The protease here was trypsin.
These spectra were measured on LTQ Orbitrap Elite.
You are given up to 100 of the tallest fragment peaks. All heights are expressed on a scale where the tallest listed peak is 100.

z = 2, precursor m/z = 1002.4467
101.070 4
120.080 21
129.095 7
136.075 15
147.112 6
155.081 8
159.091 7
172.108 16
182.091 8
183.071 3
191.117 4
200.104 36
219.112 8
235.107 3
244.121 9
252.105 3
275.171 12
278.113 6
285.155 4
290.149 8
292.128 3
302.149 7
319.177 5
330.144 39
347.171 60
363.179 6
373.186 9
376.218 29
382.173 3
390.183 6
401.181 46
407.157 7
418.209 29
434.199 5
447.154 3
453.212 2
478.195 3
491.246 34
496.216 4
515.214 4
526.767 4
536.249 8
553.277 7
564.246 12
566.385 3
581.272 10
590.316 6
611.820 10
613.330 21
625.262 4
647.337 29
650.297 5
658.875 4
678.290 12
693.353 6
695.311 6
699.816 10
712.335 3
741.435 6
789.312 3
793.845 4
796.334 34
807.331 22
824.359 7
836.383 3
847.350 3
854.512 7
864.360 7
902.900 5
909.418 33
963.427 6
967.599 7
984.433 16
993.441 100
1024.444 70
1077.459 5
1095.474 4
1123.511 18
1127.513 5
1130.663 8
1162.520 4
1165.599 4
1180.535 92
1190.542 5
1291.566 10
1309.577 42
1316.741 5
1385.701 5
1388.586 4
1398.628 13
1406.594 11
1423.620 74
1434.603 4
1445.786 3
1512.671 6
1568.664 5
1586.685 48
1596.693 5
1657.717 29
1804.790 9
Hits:
  QAFAYNEGVDLC[Methylthio]GVDTGAK, probability 99%
Mods: methylthio (MMTS) blocking on C12
Molecular formula: C85H130N22O30S2
Precursor error: +1.2 ppm
Explained intensity: 81%
Backbone bonds with an ion: 16 of 18
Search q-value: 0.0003
Neutral mass: 2002.879 Da
Stretches of unproven order: Q1-A2, G17-A18
Fragment annotation: 993.441 precursor-H2O++, 1180.535 y12, 1423.620 y14, 1024.444 y10, 347.171 b3, 1586.685 y15, 401.181 b4-NH3, 1309.577 y13, 330.144 b3-NH3, 200.104 b2, 491.246 y5, 796.334 y8, 909.418 y9, 647.337 y7, 376.218 y4, 418.209 b4, 1657.717 y16, 807.331 b7-NH3, 120.080 imm(F), 1123.511 y11, 172.108 a2, 136.075 imm(Y), 275.171 y3, 678.290 b6-NH3, 564.246 b5-NH3, 1406.594 y14-NH3, 581.272 b5, 1291.566 y13-H2O, 1804.790 y17, 219.112 internal AF, 290.149 internal AFA, 182.091 b2-H2O, 407.157 internal YNE, 553.277 a5, 824.359 b7, 864.360 b8-NH3, 590.316 y6, 963.427 b9-NH3, 695.311 b6, 278.113 internal YN, 147.112 y1, 1568.664 y15-H2O, 319.177 a3, 1077.459 b10-H2O, 902.900 y17++, 1190.542 b11-H2O, 101.070 a1, 793.845 y15++, 1162.520 y12-H2O, 496.216 internal FAYN, 191.117 internal AF-CO, 1095.474 b10, 382.173 internal FAY, 478.195 internal AYNE, 235.107 internal AY, 453.212 internal AFAY